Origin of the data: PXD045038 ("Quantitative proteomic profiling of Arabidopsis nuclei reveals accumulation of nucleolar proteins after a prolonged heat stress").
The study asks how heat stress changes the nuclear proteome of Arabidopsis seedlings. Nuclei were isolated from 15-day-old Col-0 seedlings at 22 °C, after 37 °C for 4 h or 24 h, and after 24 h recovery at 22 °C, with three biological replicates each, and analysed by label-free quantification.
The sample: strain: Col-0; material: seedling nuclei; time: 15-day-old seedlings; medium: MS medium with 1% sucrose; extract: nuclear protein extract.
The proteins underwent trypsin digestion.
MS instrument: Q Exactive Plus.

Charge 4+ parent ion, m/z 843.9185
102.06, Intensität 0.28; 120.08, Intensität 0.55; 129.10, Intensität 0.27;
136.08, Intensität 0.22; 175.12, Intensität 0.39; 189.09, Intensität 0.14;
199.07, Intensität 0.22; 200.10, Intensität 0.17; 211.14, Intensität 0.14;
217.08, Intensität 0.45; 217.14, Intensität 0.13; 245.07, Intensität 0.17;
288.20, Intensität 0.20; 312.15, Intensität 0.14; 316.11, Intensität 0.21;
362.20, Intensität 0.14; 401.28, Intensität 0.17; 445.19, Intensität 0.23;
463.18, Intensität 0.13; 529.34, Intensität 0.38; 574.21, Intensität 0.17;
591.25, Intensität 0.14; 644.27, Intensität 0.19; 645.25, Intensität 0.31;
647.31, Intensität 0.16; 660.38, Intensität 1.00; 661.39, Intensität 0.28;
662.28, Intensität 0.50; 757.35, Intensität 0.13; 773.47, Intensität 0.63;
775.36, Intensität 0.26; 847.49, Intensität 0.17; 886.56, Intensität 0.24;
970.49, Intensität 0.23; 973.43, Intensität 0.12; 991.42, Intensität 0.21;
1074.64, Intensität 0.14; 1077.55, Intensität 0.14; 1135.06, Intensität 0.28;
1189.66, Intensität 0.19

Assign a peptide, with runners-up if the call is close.
QAFDEAISELDTLNEESYKDSTLIMQLLR (99%)

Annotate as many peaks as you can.
m/z 175.12: y1
m/z 288.20: y2
m/z 401.28: y3
m/z 529.34: y4
m/z 660.38: y5
m/z 773.47: y6
m/z 886.56: y7
m/z 1074.64: y9
m/z 1189.66: y10
m/z 970.49: y16++
m/z 1077.55: y18++
m/z 1135.06: y19++
m/z 200.10: b2
m/z 591.25: b5
m/z 662.28: b6
m/z 775.36: b7
m/z 991.42: b9
m/z 574.21: b5-NH3
m/z 644.27: b6-H2O
m/z 645.25: b6-NH3
m/z 757.35: b7-H2O
m/z 973.43: b9-H2O
m/z 189.09: int(ST)
m/z 199.07: int(SE-H2O)
m/z 217.08: int(SE)
m/z 245.07: int(DE)
m/z 316.11: int(DEA)
m/z 463.18: int(AFDE)
m/z 102.06: immonium E
m/z 120.08: immonium F
m/z 136.08: immonium Y

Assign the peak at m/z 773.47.
The peak at m/z 773.47 comes from y6, that is, the last 6 residues (IMQLLR), charge 1+.

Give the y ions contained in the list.
y1, y2, y3, y4, y5, y6, y7, y9, y10, y16, y18 and y19.

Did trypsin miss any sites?
Missed cleavages: 1; C-terminal to K19.